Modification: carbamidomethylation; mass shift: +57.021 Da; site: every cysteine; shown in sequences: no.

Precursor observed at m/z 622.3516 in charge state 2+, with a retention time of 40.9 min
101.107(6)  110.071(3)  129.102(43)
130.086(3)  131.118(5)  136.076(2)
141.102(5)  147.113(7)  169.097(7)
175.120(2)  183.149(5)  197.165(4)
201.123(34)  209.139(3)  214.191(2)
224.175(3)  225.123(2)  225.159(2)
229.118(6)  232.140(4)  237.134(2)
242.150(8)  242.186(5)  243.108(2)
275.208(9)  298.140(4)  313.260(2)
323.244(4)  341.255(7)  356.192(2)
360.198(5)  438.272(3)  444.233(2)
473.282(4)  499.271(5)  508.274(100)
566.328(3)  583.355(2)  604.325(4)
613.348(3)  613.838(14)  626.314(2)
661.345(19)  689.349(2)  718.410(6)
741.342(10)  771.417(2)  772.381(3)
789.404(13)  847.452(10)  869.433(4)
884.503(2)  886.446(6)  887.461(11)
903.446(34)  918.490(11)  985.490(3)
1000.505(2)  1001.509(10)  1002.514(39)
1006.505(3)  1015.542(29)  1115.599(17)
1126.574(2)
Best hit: KLVNQGMIQGR (prob. 0.99)
Modified residues: none
Calculated monoisotopic mass: 1242.6867 Da
Intensity explained: 36%
Backbone bonds with an ion: 10 of 10
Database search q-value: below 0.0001
Residues whose order the peaks leave open: none
Explained peaks: a1 = 101.107 | y1 = 175.120 | a2 = 214.191 | b2-H2O = 224.175 | b2-NH3 = 225.159 | y2 = 232.140 | b2 = 242.186 | a3 = 313.260 | b3-H2O = 323.244 | b3 = 341.255 | y3 = 360.198 | b4-NH3 = 438.272 | y4 = 473.282 | b5-NH3 = 566.328 | b5 = 583.355 | y5 = 604.325 | prec-H2O²⁺ = 613.348 | prec-NH3²⁺ = 613.838 | y6 = 661.345 | b7 = 771.417 | y7-NH3 = 772.381 | y7 = 789.404 | b8 = 884.503 | y8 = 903.446 | y9-NH3 = 985.490 | y9 = 1002.514 | y10 = 1115.599
Probable co-eluting peptide: DIPAETNIDKK (2+, m/z 622.33): y1 = 147.113 | b2 = 229.118 | y2 = 275.208 | y6 = 718.410 | b7 = 741.342 | y7 = 847.452 | y8 = 918.490 | y9 = 1015.542

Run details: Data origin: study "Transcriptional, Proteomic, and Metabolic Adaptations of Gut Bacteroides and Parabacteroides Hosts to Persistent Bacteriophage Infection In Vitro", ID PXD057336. The proteins had been digested by trypsin. Spectra were acquired by HCD fragmentation; the instrument was Orbitrap Exploris 480.